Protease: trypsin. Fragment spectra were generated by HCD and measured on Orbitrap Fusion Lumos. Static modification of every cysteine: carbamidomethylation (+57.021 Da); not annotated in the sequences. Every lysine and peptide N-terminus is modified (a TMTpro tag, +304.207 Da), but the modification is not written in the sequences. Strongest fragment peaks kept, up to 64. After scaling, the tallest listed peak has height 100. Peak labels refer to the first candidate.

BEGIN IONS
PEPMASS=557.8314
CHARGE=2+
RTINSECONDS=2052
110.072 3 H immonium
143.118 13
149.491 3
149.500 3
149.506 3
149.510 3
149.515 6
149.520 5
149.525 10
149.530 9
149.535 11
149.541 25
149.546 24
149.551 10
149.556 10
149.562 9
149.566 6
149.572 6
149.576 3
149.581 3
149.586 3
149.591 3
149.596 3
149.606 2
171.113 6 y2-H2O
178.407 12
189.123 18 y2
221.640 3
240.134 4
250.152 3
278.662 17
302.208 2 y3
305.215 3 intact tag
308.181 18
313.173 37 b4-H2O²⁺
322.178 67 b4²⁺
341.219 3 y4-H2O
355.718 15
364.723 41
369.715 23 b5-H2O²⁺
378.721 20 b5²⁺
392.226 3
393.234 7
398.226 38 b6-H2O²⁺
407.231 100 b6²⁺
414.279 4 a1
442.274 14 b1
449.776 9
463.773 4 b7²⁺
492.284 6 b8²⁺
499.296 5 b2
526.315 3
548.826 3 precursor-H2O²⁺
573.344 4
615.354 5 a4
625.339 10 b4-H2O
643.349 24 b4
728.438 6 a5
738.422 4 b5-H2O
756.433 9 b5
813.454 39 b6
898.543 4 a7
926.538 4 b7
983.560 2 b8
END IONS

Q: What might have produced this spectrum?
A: HGGSLGLGL, probability 0.99